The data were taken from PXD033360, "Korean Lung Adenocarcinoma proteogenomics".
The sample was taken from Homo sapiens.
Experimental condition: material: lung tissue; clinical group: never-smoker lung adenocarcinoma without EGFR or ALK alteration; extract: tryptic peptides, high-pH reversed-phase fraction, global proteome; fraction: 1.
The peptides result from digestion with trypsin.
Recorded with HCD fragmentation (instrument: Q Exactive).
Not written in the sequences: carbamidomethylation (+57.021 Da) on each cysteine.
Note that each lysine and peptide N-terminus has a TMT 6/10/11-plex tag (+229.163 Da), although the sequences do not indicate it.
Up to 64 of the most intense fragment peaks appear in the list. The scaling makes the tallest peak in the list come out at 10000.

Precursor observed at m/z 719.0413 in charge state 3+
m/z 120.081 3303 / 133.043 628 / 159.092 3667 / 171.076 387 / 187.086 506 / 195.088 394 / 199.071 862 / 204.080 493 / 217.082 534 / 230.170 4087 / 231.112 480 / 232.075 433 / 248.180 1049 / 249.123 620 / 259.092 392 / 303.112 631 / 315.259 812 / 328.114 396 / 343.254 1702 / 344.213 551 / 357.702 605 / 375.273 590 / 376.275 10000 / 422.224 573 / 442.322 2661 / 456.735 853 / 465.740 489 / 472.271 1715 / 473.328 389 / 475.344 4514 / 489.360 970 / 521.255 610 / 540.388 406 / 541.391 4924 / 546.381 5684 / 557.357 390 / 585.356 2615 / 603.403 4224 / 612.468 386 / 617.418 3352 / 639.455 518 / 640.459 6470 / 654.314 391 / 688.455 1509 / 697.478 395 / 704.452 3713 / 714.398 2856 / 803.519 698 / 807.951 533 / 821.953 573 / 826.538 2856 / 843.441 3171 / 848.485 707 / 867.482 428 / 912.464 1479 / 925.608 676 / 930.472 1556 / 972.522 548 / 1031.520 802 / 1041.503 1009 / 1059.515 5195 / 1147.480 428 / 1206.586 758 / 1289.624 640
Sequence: NQLEESEFTCAAAVK (prob. 0.99)
Calculated mass: 2154.1033 Da
Precursor mass error: -0.6 ppm
Explained intensity: 58%
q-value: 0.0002
Source protein: Unconventional myosin-XVIIIa (MYO18A, Q92614)
Organism: Homo sapiens
Fragment annotation:
mz,ion
120.08,imm(F)
133.04,imm(C(cam))
199.07,internal ES-H2O
204.08,internal CA-CO
217.08,internal ES
230.17,cleaved tag
231.11,internal FT-H2O
232.08,internal CA
249.12,internal FT
259.09,internal EE
303.11,internal CAA
344.21,b1
376.28,y1
472.27,b2
475.34,y2
546.38,y3
557.36,a3
585.36,b3
617.42,y4
688.46,y5
714.40,b4
843.44,b5
848.49,y6
912.46,b6-H2O
930.47,b6
1031.52,a7
1041.50,b7-H2O
1059.52,b7
1206.59,b8
1289.62,b9-H2O